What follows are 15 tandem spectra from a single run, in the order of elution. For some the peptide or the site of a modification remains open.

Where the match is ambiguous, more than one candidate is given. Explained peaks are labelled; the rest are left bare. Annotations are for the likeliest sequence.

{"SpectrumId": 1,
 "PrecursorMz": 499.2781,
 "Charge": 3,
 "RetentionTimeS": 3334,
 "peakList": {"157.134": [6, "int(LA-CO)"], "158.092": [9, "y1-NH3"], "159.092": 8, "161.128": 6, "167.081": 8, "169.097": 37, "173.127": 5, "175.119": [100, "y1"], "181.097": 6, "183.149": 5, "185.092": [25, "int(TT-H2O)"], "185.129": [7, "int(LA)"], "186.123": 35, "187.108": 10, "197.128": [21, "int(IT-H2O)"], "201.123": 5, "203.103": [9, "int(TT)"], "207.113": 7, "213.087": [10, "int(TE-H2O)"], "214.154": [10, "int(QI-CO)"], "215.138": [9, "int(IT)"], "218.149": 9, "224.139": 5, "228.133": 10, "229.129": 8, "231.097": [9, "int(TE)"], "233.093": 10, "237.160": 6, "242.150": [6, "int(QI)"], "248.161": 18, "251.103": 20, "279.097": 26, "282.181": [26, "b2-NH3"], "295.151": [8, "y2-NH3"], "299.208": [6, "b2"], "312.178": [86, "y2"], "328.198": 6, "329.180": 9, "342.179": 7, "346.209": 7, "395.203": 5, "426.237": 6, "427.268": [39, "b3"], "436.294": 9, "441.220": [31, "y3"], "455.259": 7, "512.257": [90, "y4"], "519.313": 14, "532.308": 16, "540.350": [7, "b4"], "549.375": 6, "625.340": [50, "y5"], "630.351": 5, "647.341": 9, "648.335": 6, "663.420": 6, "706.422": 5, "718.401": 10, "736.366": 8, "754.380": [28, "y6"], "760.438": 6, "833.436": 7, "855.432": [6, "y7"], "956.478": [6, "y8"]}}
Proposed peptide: [Carbamidomethyl]-LKQITTELAEHR (prob. 0.65); alternatively LK[Carbamidomethyl]QITTELAEHR (prob. 0.10); alternatively none of these (prob. 0.25)

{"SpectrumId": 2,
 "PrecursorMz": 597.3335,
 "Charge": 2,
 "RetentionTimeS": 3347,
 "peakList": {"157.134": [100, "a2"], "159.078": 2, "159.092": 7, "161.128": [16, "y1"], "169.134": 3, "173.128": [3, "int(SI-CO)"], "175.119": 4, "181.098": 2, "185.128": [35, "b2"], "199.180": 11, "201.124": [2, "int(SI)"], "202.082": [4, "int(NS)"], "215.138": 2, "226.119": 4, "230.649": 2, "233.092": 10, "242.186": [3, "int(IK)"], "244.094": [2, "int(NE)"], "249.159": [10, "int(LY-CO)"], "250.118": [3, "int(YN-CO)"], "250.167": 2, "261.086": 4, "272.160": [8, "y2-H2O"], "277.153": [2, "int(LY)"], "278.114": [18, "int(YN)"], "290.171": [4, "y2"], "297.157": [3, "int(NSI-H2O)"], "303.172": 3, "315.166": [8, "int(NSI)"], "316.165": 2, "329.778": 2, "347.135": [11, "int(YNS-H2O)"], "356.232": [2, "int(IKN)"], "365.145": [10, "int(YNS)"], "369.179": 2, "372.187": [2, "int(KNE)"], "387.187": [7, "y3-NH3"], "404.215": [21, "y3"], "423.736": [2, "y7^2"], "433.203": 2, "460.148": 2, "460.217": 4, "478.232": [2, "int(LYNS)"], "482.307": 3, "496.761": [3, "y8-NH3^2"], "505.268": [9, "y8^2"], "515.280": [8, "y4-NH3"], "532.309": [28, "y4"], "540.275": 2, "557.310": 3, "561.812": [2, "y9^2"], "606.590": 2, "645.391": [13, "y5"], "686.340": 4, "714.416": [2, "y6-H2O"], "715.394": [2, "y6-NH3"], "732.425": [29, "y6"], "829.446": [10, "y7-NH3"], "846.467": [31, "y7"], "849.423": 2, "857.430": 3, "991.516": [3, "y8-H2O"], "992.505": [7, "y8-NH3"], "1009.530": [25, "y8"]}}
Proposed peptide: ALYNSIKNEK[Methyl] (prob. 0.70); alternatively ALYNSIKNE[Methyl]K (prob. 0.20)
From protein: PH and SEC7 domain-containing protein 3 (Psd3, Q2PFD7); Position in protein: 715-724; Taxon: Mus musculus

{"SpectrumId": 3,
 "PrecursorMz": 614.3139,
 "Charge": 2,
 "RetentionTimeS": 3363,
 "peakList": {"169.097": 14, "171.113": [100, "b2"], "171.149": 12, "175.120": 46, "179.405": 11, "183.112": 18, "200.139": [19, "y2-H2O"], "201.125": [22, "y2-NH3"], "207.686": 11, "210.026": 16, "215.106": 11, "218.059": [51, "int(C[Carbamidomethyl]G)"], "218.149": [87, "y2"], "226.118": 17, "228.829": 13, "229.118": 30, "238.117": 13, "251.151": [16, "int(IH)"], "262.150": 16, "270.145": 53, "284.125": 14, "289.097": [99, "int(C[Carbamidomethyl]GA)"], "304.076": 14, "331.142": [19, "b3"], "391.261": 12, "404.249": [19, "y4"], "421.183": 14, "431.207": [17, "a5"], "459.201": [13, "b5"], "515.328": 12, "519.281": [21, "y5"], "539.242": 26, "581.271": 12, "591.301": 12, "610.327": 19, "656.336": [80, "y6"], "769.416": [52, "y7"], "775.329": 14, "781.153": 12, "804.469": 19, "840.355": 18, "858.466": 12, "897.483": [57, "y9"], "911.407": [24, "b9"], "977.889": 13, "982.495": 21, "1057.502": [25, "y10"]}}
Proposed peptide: GLC[Carbamidomethyl]GAIHS[Formyl]SVAK (prob. 0.80); alternatively GLC[Carbamidomethyl]GAIHSS[Formyl]VAK (prob. 0.05)
From protein: ATP synthase F(1) complex subunit gamma, mitochondrial (Atp5f1c, Q91VR2); Position in protein: 101-112; Taxon: Mus musculus

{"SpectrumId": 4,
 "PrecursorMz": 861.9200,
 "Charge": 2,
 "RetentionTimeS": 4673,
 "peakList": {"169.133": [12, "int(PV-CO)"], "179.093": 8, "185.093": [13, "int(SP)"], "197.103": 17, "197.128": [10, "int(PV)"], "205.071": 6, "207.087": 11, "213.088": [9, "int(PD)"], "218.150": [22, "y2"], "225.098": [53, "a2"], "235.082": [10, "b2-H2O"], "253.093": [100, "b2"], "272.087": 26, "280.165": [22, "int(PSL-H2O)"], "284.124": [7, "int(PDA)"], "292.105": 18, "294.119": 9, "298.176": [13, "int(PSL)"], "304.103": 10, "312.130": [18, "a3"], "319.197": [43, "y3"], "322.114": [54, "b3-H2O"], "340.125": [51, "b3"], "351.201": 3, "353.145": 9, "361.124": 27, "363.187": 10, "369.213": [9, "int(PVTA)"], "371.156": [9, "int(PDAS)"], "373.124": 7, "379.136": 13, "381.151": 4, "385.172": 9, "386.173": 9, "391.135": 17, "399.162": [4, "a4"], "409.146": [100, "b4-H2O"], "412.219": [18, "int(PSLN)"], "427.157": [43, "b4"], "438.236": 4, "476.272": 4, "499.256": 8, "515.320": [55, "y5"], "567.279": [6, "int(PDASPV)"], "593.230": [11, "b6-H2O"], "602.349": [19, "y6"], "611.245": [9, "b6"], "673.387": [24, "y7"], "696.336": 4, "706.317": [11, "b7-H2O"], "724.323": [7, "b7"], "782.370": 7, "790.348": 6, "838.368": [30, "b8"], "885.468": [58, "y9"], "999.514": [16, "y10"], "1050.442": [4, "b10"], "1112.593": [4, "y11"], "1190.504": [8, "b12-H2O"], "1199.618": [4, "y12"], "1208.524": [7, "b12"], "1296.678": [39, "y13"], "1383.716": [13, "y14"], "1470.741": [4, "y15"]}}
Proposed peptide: [Formyl]-SHSSPSLNPDASPVTAK (prob. 0.85); alternatively none of these (prob. 0.15)
Theoretical neutral mass: 1721.8220 Da; Share of listed intensity explained: 79%; From protein: PH and SEC7 domain-containing protein 3 (Psd3, Q2PFD7); Position in protein: 998-1014; Taxon: Mus musculus; Order taken from the database: S1-H2, P9-D10, P13-V14, A16-K17

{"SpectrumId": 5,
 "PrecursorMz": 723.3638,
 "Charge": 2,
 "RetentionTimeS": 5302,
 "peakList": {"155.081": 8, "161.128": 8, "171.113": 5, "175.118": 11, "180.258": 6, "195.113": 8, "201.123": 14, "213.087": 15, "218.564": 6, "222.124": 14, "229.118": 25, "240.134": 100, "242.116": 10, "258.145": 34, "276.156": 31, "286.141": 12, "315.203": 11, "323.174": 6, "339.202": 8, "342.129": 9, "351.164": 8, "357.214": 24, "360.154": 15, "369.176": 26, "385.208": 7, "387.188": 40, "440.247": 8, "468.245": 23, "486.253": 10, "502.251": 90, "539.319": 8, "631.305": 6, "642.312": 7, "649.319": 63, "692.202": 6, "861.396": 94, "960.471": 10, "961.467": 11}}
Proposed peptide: unknown

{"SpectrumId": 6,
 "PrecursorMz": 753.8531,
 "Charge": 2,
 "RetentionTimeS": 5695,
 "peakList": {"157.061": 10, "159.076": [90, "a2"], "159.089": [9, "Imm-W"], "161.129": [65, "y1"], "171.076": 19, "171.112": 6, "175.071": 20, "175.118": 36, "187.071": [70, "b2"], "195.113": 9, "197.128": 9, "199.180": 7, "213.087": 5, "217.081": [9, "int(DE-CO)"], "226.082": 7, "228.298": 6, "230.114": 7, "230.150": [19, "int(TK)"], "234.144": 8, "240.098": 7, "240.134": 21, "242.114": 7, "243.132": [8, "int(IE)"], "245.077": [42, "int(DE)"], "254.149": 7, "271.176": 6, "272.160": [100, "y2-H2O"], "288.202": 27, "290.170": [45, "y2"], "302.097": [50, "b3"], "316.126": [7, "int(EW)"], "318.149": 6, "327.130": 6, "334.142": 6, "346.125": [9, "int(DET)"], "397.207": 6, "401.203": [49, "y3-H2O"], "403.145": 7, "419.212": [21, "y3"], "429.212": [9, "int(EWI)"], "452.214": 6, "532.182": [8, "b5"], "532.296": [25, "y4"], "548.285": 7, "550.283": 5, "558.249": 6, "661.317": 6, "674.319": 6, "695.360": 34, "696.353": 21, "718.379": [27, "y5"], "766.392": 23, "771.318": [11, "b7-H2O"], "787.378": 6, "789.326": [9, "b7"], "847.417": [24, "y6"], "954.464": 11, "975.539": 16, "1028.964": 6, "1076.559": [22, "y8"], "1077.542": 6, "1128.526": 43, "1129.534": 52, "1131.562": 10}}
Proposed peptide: DADETKEWIEEK[Methyl] (prob. 0.65); alternatively DADETKEWIEE[Methyl]K (prob. 0.25)
From protein: Spectrin alpha chain, non-erythrocytic 1 (Sptan1, P16546); Position in protein: 1241-1252; Taxon: Mus musculus

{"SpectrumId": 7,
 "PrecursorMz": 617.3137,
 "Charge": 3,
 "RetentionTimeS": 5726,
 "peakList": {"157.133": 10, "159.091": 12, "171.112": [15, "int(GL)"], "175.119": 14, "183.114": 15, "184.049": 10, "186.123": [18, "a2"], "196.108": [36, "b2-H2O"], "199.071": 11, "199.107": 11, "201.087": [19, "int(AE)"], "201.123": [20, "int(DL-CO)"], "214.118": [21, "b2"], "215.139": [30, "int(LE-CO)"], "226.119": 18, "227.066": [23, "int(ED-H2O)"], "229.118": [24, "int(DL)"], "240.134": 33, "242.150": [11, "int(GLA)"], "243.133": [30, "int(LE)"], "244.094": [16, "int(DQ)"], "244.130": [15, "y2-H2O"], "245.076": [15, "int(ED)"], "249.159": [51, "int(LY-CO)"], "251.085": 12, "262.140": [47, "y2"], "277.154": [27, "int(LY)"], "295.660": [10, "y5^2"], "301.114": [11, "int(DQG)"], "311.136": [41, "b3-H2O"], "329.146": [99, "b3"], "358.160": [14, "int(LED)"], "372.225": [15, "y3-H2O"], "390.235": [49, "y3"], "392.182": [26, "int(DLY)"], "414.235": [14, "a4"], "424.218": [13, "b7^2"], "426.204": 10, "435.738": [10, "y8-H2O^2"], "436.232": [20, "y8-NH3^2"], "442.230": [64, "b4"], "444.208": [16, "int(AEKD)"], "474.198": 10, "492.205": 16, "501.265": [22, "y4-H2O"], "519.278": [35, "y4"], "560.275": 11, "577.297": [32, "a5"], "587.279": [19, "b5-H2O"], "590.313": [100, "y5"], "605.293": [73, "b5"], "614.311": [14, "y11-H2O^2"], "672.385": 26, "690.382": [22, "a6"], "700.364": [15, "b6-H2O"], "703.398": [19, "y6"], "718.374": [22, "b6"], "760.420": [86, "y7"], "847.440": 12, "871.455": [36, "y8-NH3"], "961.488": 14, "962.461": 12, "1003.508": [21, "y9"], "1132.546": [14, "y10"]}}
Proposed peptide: [Formyl]-GKDLYLEDQGLAEKDK (prob. 0.90)
Theoretical neutral mass: 1848.9105 Da; Share of listed intensity explained: 84%; From protein: Microtubule-associated protein 1A (Map1a, Q9QYR6); Position in protein: 1417-1432; Taxon: Mus musculus; Order taken from the database: G1-K2, D8-Q9, D15-K16

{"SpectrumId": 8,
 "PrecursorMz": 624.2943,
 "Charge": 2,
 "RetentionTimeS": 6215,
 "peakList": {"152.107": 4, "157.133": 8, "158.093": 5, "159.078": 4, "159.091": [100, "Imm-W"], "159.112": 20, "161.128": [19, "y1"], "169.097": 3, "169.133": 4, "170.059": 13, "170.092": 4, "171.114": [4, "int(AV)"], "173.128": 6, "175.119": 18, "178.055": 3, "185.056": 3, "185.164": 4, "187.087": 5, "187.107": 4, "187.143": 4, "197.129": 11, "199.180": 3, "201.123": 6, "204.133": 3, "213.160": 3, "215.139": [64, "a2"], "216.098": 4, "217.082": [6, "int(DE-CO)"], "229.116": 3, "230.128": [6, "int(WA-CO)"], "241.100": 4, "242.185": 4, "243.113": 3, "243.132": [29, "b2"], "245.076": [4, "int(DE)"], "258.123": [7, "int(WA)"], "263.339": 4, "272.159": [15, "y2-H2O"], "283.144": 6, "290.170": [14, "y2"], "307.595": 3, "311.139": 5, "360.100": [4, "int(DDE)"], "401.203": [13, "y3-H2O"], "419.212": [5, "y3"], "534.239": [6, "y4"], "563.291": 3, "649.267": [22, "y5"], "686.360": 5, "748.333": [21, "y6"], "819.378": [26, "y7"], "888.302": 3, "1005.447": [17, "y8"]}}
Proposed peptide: LEWAVDDEEK[Methyl] (prob. 0.55); alternatively LEWAVDDEE[Methyl]K (prob. 0.35)
From protein: PH and SEC7 domain-containing protein 3 (Psd3, Q2PFD7); Position in protein: 725-734; Taxon: Mus musculus

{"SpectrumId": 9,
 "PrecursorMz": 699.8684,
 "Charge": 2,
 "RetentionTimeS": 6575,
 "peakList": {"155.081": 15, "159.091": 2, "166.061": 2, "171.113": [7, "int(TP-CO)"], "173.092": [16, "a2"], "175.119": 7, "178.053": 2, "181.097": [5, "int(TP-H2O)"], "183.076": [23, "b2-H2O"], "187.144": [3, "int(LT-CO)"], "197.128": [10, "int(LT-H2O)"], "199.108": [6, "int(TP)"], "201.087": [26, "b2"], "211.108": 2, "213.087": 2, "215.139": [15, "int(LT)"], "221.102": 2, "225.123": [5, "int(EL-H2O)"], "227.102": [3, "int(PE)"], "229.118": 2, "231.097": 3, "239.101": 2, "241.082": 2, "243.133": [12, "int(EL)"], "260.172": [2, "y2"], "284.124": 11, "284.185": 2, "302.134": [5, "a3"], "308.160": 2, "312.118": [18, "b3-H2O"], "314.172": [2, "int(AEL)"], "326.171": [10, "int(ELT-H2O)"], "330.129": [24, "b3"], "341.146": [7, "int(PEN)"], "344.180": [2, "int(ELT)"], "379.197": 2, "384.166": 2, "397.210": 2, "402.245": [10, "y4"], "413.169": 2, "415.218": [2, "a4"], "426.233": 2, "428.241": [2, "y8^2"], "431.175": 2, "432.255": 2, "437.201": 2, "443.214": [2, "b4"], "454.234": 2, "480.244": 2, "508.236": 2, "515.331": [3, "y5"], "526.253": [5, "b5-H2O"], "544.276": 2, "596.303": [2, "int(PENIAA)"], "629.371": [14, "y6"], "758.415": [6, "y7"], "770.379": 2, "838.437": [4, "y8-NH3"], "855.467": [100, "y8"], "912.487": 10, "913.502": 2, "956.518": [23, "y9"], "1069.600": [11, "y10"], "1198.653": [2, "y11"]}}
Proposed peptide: EAELTPENIAAAR[Methyl] (prob. 0.40); alternatively none of these (prob. 0.60)

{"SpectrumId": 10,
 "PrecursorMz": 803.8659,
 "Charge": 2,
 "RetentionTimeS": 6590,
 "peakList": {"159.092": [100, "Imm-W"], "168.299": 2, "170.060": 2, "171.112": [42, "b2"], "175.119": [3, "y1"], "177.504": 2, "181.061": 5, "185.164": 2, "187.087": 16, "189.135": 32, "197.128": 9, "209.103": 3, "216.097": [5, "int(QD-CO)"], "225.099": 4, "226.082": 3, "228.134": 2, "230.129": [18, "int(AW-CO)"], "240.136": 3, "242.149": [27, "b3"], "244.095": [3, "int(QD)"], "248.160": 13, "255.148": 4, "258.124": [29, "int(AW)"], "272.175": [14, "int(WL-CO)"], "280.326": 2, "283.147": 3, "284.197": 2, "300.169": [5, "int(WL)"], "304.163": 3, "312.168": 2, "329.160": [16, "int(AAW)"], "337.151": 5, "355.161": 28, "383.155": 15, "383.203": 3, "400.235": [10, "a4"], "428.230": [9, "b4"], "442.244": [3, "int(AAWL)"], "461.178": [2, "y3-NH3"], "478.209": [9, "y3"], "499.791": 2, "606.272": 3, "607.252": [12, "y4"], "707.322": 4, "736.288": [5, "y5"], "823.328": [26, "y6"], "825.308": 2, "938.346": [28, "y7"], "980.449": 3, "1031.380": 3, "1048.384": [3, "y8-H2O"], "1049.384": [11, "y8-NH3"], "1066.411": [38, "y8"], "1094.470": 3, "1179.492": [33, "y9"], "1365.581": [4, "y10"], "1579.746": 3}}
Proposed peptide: VAAWLQDSEEM[Carbamidomethyl]DR (prob. 0.55); alternatively VAAWLQDSEEMD[Carbamidomethyl]R (prob. 0.20); alternatively none of these (prob. 0.25)

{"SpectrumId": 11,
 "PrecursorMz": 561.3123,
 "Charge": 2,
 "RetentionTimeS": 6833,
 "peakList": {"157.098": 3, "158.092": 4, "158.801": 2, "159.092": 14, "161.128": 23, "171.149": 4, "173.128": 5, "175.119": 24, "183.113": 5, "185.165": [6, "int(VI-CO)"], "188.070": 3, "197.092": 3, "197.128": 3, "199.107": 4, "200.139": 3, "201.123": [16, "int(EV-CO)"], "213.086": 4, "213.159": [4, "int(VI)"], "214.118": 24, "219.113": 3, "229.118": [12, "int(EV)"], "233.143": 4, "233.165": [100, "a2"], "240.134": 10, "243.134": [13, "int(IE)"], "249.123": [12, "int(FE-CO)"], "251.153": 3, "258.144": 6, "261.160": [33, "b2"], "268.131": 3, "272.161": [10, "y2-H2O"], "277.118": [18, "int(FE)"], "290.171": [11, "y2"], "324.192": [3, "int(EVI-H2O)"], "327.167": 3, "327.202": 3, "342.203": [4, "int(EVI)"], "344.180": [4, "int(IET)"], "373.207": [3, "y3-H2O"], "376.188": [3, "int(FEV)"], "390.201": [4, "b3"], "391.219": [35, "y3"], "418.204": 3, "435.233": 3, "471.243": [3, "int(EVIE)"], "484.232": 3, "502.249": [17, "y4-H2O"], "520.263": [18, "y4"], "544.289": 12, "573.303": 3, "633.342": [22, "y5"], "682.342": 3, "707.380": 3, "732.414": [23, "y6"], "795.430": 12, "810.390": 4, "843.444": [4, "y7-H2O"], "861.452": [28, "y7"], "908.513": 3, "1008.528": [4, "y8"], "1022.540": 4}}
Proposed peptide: LFEVIETE[Methyl]K (prob. 0.75); alternatively LFEVIETEK[Methyl] (prob. 0.15)

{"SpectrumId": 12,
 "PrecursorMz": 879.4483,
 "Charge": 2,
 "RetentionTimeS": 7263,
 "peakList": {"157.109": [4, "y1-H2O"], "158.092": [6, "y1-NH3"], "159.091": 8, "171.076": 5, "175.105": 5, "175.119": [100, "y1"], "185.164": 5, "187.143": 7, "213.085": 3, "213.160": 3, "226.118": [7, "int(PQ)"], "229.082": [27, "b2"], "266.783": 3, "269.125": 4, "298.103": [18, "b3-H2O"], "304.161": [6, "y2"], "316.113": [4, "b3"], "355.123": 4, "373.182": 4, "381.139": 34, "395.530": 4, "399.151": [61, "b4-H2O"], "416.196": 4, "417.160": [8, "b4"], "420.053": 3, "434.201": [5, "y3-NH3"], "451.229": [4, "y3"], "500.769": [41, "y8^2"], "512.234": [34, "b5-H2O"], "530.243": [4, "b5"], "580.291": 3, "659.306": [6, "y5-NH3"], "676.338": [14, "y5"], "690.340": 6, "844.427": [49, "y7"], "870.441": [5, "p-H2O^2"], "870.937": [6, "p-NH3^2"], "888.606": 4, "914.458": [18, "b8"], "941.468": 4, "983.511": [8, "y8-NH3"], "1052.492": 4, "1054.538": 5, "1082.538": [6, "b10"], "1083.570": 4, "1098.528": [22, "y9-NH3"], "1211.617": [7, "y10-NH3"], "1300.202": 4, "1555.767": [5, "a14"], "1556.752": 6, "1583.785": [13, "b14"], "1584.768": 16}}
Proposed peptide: [Formyl]-EASTLIDRPAPQFER (prob. 0.90)
Theoretical neutral mass: 1756.8744 Da; Share of listed intensity explained: 76%; From protein: Band 4.1-like protein 2 (Epb41l2, O70318); Position in protein: 520-534; Taxon: Mus musculus; Order taken from the database: E1-A2, I6-D7, P9-A10, P11-Q12

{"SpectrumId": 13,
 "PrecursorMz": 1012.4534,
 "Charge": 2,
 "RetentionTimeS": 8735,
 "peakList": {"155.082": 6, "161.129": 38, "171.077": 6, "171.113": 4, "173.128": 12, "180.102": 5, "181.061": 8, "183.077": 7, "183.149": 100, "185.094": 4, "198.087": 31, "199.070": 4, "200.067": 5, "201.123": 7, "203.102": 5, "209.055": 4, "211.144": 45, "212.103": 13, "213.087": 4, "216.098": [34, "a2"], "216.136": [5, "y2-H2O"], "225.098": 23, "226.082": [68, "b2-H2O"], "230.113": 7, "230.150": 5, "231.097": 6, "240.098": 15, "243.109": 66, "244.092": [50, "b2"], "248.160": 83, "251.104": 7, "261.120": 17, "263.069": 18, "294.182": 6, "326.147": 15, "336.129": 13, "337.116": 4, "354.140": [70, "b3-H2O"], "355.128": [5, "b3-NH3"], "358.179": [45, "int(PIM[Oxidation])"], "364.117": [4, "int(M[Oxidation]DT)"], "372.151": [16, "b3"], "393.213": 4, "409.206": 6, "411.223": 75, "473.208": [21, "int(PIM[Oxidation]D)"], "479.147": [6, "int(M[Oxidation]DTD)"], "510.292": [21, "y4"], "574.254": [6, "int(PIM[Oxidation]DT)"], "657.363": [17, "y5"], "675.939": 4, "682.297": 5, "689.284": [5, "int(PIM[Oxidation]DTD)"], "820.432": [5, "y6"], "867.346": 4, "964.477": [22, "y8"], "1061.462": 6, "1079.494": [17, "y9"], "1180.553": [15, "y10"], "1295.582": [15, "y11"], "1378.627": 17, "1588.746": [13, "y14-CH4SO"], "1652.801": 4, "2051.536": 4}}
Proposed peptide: [Formyl]-NTQPIM[Oxidation]DTDGSYFIYSK (prob. 0.85); alternatively none of these (prob. 0.15)
Theoretical neutral mass: 2022.8881 Da; Share of listed intensity explained: 39%; From protein: Igh protein (Igh, Q99LC4); Position in protein: 409-425; Taxon: Mus musculus; Order taken from the database: N1-T2, P4-M6, G10-S11, I14-K17

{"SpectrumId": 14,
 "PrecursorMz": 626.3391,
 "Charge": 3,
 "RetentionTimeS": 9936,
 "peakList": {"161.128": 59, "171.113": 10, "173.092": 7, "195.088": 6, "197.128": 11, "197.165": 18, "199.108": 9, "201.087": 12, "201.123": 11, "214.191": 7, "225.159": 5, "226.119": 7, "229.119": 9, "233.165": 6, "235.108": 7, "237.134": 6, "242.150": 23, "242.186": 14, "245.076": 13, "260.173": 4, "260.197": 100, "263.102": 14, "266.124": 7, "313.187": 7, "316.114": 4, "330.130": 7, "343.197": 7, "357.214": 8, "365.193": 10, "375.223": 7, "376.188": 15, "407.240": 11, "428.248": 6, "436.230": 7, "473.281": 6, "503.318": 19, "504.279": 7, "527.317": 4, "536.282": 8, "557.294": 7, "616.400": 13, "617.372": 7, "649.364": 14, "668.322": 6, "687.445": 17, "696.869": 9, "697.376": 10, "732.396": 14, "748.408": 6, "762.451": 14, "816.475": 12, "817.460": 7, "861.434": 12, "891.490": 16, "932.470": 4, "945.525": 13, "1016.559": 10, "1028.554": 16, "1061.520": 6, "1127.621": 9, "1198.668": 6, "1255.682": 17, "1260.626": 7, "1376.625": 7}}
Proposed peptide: unidentified

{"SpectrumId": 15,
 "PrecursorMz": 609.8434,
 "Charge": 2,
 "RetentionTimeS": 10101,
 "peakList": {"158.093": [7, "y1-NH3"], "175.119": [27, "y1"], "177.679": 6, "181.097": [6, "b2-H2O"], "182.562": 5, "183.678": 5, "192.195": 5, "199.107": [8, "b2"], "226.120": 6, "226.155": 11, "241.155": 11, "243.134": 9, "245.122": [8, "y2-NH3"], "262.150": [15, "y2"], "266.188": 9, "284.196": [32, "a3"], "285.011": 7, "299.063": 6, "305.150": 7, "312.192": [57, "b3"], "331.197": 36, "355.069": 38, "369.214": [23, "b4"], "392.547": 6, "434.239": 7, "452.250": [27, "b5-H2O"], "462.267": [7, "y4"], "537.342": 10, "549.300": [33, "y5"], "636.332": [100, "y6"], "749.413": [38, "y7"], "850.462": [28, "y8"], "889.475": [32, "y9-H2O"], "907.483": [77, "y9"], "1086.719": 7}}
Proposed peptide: [Formyl]-LGLGTLSSSLSR (prob. 0.90)
Theoretical neutral mass: 1217.6616 Da; Share of listed intensity explained: 73%; From protein: Myotubularin-related protein 5 (Sbf1, Q6ZPE2); Position in protein: 1133-1144; Taxon: Mus musculus; Order taken from the database: L1-G2, S9-L10

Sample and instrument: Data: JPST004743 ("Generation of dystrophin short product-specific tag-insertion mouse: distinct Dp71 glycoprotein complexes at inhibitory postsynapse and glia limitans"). Sample source (organism): Mus musculus. Protease for the digest: trypsin. Measured on Q Exactive (HCD).